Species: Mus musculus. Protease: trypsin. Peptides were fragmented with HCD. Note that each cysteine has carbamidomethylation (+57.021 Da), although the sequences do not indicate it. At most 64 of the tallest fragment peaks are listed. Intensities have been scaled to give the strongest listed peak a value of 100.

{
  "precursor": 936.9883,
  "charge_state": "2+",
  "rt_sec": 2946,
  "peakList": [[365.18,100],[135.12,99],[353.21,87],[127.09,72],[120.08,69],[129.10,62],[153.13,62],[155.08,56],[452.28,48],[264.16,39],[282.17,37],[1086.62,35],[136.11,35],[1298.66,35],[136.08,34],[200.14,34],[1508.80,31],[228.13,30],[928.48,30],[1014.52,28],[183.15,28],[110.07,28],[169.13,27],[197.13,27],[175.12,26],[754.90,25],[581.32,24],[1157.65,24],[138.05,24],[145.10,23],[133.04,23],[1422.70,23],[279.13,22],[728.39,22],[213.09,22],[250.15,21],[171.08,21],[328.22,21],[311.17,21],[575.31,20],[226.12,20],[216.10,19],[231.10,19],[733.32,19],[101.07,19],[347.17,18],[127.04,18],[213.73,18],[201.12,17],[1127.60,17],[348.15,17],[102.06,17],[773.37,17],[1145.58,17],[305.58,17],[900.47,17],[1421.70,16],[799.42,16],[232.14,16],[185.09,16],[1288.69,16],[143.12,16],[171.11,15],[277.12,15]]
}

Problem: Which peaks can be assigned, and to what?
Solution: 153.13 -> y1 | 282.17 -> y2 | 353.21 -> y3 | 452.28 -> y4 | 581.32 -> y5 | 728.39 -> y6 | 799.42 -> y7 | 900.47 -> y8 | 1014.52 -> y9 | 1127.60 -> y10 | 1298.66 -> y12 | 1508.80 -> y14 | 754.90 -> y14^2 | 250.15 -> b2 | 365.18 -> b3 | 575.31 -> b5 | 1145.58 -> b11 | 1421.70 -> b13 | 135.12 -> y1-H2O | 136.11 -> y1-NH3 | 264.16 -> y2-H2O | 232.14 -> b2-H2O | 347.17 -> b3-H2O | 348.15 -> b3-NH3 | 928.48 -> precursor-NH3^2 | 143.12 -> int(IG-CO) | 171.11 -> int(IG) | 185.09 -> int(DP-CO) | 200.14 -> int(NL-CO) | 213.09 -> int(DP) | 216.10 -> int(NT) | 228.13 -> int(NL) | 277.12 -> int(FE) | 102.06 -> immonium E | 120.08 -> immonium F | 1422.70 -> b13 isotope

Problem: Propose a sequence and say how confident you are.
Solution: K(+6)DDPIGNLNTAFEVAEK(+6) 0.99

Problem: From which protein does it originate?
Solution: Alpha-actinin-3 (Actn3, O88990), residues 211 to 227.

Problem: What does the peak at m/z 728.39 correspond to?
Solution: The peak at m/z 728.39 is assigned to y6, which represents the last 6 residues (FEVAEK), charge 1+.